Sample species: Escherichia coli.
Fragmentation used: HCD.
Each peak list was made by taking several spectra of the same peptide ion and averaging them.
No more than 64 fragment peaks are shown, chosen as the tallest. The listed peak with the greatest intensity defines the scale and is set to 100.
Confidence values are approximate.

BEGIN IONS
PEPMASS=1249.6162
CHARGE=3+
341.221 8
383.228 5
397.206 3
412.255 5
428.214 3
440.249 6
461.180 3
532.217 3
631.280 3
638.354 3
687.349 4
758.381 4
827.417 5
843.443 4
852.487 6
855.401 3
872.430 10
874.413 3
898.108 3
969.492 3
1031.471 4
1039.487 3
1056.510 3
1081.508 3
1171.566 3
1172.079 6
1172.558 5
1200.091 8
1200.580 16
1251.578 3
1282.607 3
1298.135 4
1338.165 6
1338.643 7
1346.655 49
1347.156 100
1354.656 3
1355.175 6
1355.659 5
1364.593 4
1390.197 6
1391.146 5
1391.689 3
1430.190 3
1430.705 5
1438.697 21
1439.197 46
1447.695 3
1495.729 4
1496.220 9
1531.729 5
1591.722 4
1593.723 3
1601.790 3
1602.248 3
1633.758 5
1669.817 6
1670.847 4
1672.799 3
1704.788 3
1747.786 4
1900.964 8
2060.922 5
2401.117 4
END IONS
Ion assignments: 341.221 -> b3 +LQV | 412.255 -> b4 +A | 687.349 -> b7 +AGM(+15.99) | 758.381 -> b8 +A | 872.430 -> b9 +N | 969.492 -> b10 +P | 1056.510 -> b11 +S | 1672.799 -> y14-NH3 | 855.401 -> b9-NH3 | 1039.487 -> b11-NH3 | 1670.847 -> b18-NH3
Best hit: LQVAAGM(+15.99)ANPSPPVGPALGQQGVNIM(+15.99)EFC(+57.02)KAFN(+0.98)AKT - speculative; or LQVAAGM(+15.99)ANPSPPVGPALGQQGVN(+0.98)IM(+15.99)EFC(+57.02)KAFNAKT - speculative